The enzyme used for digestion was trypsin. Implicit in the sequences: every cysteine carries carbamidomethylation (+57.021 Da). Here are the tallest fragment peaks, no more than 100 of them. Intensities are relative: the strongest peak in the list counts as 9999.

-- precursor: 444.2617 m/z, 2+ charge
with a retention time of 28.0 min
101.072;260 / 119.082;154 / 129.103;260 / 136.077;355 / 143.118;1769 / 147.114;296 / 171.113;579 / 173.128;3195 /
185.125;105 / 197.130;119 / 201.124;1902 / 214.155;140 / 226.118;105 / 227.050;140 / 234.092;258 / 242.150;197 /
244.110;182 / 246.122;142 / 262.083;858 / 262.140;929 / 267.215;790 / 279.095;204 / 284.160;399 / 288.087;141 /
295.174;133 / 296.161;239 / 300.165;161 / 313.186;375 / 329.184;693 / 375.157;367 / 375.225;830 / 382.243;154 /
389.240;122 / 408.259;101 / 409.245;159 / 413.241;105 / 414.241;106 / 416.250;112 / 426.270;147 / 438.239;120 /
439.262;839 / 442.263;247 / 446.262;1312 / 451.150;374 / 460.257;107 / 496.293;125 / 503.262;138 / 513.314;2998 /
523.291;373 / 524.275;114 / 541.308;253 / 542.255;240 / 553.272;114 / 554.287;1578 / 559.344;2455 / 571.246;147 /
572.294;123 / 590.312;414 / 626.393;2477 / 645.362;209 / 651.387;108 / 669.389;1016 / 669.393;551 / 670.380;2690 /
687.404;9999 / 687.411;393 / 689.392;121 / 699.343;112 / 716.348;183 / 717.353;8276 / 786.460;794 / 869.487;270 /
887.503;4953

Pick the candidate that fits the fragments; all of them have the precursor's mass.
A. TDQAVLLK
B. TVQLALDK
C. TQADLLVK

Which one? B, TVQLALDK. Ion types: b and y; matched: 2 for A, 12 for B and 2 for C.

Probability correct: 0.99
Fragment annotation: 101.07 is Q immonium; 129.10 is y1-H2O+; 147.11 is y1+; 173.13 is a2+; 185.13 is int(LA); 201.12 is b2+; 214.16 is int(QL-CO); 242.15 is int(QL); 262.14 is y2+; 313.19 is int(QLA); 329.18 is b3+; 375.23 is y3+; 413.24 is int(LALD); 426.27 is int(QLAL); 442.26 is b4+; 446.26 is y4+; 513.31 is b5+; 559.34 is y5+; 626.39 is b6+; 669.39 is y6-H2O+; 670.38 is y6-NH3+; 687.40 is y6+; 786.46 is y7+